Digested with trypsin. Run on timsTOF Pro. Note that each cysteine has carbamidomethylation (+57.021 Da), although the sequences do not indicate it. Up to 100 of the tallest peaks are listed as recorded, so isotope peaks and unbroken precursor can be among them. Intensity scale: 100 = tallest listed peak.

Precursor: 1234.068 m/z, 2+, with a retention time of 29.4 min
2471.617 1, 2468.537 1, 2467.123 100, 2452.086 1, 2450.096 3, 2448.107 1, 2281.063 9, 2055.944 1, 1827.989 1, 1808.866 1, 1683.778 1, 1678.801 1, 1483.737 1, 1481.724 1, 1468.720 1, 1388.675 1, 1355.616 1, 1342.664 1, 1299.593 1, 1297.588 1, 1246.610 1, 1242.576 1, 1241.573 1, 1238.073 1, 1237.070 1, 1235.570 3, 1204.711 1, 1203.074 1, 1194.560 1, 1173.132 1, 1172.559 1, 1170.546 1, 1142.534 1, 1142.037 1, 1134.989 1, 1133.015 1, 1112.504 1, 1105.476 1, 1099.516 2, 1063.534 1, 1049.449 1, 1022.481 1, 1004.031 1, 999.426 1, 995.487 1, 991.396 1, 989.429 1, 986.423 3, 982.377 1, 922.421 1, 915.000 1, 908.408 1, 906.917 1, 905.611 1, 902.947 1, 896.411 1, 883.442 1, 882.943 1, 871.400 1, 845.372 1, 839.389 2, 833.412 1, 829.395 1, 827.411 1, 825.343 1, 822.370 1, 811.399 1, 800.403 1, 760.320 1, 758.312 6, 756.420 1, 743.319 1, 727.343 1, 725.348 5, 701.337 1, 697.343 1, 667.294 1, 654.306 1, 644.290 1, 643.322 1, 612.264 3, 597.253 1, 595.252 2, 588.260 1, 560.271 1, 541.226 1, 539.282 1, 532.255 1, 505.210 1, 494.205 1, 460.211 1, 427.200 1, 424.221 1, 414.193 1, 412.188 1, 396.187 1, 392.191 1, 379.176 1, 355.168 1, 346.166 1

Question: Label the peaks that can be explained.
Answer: 379.176 y3; 494.205 y4; 595.252 y5; 758.312 y6; 871.400 y7; 986.423 y8; 1099.516 y9; 1170.546 y10; 1355.616 y12; 1468.720 y13; 2055.944 y18; 2281.063 y20; 412.188 b4; 541.226 b5; 612.264 b6; 725.348 b7; 839.389 b8; 999.426 b9; 1112.504 b10; 1297.588 b12; 822.370 b8-NH3; 811.399 a8; 2467.123 precursor; 539.282 internal PQEAI

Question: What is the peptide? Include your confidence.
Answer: ADPQEAINCLNAAIDIYTDM[Oxidation]GR, confident, 99%

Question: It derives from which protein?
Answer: Beta-soluble NSF attachment protein (Napb, P28663), residues 95 to 116.

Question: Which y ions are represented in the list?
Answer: y3, y4, y5, y6, y7, y8, y9, y10, y12, y13, y18 and y20.